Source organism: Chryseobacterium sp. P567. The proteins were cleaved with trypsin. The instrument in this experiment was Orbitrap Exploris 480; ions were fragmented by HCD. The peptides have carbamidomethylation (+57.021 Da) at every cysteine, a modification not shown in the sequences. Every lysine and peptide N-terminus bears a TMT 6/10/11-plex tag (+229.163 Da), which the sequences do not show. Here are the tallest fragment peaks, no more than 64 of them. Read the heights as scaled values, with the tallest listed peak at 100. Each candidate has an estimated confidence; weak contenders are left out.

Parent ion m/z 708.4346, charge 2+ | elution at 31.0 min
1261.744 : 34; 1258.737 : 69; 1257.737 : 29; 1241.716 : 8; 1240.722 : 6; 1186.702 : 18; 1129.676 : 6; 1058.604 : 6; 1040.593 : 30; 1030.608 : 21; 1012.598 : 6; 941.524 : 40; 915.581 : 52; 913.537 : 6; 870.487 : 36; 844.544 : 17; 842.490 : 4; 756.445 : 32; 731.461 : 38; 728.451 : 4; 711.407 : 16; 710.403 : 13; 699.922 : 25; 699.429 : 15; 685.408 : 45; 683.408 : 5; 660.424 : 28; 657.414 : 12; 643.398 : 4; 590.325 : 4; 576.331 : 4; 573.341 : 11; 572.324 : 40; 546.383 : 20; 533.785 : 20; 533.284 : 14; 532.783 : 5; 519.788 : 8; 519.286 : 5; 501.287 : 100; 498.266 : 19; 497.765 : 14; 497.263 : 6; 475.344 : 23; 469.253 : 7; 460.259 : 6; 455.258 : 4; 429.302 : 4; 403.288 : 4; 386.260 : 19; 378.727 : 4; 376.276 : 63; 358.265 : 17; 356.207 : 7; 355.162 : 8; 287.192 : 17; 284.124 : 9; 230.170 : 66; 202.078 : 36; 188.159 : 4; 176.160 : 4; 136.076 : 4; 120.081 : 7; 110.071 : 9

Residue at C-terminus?
K, lysine.

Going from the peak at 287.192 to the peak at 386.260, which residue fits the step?
Subtraction gives 99.068, which matches the residue mass of valine (V) (99.068).

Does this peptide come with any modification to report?
No reportable modification.

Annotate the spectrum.
376.276 = y1 +K, 475.344 = y2 +V, 546.383 = y3 +A, 660.424 = y4 +N, 731.461 = y5 +A, 844.544 = y6 +L, 915.581 = y7 +A, 1030.608 = y8 +D, 1129.676 = y9 +V, 287.192 = b1 +G, 386.260 = b2 +V, 501.287 = b3 +D, 572.324 = b4 +A, 685.408 = b5 +L, 756.445 = b6 +A, 870.487 = b7 +N, 941.524 = b8 +A, 1040.593 = b9 +V, 643.398 = y4-17, 1012.598 = y8-18, 358.265 = a2, 657.414 = a5, 728.451 = a6, 842.490 = a7, 699.429 = parent-18(2+), 699.922 = parent-17(2+), 230.170 = intact tag

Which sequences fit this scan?
1. GVDALANAVK: 0.99

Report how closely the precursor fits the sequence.
A theoretical m/z of 708.4348 puts the error at -0.2 ppm.

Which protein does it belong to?
Chaperonin GroEL (groL, A0AAD0YWA6, Chryseobacterium indologenes), residues 18 to 27; it is shared, with other genes numbering 2.

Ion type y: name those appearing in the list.
y1, y2, y3, y4, y5, y6, y7, y8 and y9.